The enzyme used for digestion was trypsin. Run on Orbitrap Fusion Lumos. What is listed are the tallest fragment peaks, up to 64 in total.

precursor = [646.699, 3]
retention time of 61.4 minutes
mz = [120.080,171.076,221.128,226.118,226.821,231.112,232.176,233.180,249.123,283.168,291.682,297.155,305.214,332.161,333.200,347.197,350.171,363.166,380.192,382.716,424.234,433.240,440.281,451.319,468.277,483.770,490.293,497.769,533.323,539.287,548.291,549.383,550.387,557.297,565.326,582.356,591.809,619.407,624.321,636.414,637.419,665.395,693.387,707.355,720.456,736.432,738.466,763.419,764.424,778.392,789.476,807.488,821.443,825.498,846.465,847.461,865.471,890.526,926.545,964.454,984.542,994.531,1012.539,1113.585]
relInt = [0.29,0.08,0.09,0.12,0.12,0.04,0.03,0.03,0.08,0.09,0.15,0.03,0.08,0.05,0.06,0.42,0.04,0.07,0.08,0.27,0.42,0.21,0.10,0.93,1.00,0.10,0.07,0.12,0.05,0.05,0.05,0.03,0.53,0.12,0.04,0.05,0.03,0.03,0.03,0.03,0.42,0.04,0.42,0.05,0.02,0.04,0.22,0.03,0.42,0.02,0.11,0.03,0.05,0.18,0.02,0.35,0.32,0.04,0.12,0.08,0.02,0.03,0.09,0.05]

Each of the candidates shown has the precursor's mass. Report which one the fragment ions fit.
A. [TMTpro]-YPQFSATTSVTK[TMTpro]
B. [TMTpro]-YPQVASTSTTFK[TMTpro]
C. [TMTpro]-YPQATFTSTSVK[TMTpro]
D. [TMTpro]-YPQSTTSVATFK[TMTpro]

Candidate C.

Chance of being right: 99%
What each peak is: 468.28 b1 | 451.32 y1 | 550.39 y2 | 637.42 y3 | 693.39 b3 | 764.42 b4 | 847.46 b5-18 | 865.47 b5 | 120.08 immonium F | 738.47 y4 | 825.50 y5 | 926.55 y6 | 226.12 int(PQ) | 440.28 a1 | 221.13 int(TF-28) | 1012.54 b6 | 249.12 int(TF) | 305.21 cleaved tag | 332.16 int(TFT-18) | 1113.59 b7 | 736.43 a4 | 665.40 a3 | 350.17 int(TFT) | 231.11 int(TF-18) | 565.33 b2 | 619.41 y3-18 | 297.16 int(PQA) | 994.53 b6-18 | 807.49 y5-18 | 984.54 a6 | 720.46 y4-18